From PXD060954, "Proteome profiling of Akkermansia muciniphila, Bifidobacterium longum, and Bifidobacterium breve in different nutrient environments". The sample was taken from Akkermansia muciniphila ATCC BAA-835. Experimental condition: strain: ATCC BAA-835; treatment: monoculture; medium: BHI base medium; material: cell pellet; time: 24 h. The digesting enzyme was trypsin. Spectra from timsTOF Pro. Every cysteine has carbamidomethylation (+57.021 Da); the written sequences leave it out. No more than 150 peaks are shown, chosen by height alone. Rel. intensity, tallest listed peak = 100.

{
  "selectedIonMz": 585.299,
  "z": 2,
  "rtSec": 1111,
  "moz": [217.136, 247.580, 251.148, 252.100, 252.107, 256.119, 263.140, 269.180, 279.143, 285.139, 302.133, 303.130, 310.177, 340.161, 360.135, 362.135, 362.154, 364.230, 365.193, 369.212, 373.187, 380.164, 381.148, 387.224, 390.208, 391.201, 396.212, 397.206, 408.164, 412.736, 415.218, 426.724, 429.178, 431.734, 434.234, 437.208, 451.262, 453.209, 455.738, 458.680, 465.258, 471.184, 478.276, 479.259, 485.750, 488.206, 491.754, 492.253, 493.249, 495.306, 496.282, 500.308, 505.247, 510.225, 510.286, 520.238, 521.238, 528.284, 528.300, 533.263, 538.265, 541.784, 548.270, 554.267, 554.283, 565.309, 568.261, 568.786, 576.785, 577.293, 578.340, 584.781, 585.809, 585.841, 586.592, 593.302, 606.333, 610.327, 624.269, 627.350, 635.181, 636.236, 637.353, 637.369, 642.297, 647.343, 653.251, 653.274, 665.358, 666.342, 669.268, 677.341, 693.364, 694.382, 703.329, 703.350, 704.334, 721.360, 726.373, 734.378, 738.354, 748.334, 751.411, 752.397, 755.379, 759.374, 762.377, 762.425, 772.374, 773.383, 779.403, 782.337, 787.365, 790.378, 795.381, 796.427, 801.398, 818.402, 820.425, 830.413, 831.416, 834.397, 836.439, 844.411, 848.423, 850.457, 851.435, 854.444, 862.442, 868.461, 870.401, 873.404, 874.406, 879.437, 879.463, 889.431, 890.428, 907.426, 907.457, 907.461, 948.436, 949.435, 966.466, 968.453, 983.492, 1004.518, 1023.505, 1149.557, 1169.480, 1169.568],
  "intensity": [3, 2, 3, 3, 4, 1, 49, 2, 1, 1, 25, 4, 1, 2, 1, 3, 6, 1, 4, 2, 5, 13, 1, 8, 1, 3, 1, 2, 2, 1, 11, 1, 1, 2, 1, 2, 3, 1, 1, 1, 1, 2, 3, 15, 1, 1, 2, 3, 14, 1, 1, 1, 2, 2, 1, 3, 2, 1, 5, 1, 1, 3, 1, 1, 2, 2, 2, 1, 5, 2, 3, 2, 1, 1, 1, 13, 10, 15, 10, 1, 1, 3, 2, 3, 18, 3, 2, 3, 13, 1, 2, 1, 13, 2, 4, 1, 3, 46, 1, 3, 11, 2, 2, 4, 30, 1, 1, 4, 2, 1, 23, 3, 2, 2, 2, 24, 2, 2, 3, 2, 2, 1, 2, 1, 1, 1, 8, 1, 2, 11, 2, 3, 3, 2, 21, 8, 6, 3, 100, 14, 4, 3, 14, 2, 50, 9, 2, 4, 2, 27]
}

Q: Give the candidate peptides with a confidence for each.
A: SVDILHNQPF
Confidence: 0.99

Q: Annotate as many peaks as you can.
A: 983.492 y8, 263.140 y2, 755.379 y6, 302.133 b3, 779.403 b7, 879.463 a8, 642.297 y5, 479.259 int(DILH), 966.466 y8-NH3, 493.249 int(LHNQ), 907.461 b8, 380.164 int(HNQ), 665.358 b6, 738.354 y6-NH3, 868.461 y7, 415.218 b4, 1004.518 b9, 851.435 y7-NH3, 387.224 a4, 373.187 y3-H2O, 576.785 p-NH3++, 528.300 b5, 365.193 int(LHN), 492.253 y8++, 647.343 b6-H2O, 478.276 int(ILHN), 391.201 y3, 541.784 y9++, 637.369 a6, 751.411 a7, 505.247 y4, 397.206 b4-H2O, 340.161 int(NQP), 500.308 a5, 762.377 b7-NH3, 510.286 b5-H2O, 390.208 b7++, 488.206 y4-NH3, 533.263 y9-NH3++

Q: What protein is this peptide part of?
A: RNP-1 like RNA-binding protein (Amuc_0967, B2UQR4), residues 156 to 165.

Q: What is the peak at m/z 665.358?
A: Ion b6 is the peak at m/z 665.358: the first 6 residues (SVDILH), charge 1+.

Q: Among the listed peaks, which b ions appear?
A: b3, b4, b5, b6, b7, b8 and b9.

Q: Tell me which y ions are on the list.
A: y2, y3, y4, y5, y6, y7, y8 and y9.